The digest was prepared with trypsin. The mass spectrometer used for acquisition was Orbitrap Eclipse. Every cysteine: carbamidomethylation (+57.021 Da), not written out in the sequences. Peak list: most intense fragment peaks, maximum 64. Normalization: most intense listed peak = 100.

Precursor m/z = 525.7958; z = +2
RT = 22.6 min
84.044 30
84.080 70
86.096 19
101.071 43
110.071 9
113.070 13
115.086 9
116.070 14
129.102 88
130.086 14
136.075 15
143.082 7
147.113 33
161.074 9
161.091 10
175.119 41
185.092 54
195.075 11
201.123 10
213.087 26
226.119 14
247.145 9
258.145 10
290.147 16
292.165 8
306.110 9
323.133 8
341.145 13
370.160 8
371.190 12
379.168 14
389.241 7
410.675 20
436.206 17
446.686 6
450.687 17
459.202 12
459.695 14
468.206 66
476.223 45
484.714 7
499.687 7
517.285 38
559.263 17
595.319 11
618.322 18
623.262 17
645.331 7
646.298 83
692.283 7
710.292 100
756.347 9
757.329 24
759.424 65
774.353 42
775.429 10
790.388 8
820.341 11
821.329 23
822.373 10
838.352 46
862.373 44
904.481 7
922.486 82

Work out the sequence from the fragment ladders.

The neutral mass calculated from the precursor m/z 525.7958 and charge 2+ is 1049.577 Da.

Take water plus a proton (19.018) as the start and read the y series from the C-terminus:
y1 147.113: +128.095 = K
y3 389.241: +242.128 = a gap that could be E + L/I, or K + N
y? 759.424: +370.183 = a gap, not read here
y? 922.486: +163.062 = Y
Between the last y ion and the whole peptide (MH+): 128.10 = K

Start at 1.007 (a proton) and follow the b series from the N-terminus:
b2 292.165: +291.158 = a gap that could be K + Y
b? 775.429: +483.264 = a gap, not read here
b? 904.481: +129.052 = E
Remaining mass between the last b ion and MH+ - H2O: 128.09 = K

The complement of y 389.241 lies 113.08 from b 775.429: L/I

What the steps support is KY<gap 370.183>LEK; they leave the rest open. L is written for L/I.

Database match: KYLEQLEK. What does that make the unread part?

Gap 370.183 -> LEQ (370.185)
Peptide mass: 1049.576 Da (calculated).

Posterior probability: 0.99
Labelled peaks:
imm. E-H2O	84.044
imm. K-NH3	84.080
imm. L/I	86.096
imm. Q	101.071
y1-H2O	129.102
y1-NH3	130.086
imm. Y	136.075
y1	147.113
y2-H2O	258.145
b2	292.165
int. LEQ	371.190
y3	389.241
p-NH3++	517.285
y6	759.424
b6	775.429
b7	904.481
y7	922.486
Apparently also in the isolation window: DPQSM[+15.9949]WDR (2+), giving y1 175.119, b2 213.087, y2 290.147, b3 341.145, y3 476.223, y4 623.262, y5 710.292, y6 838.352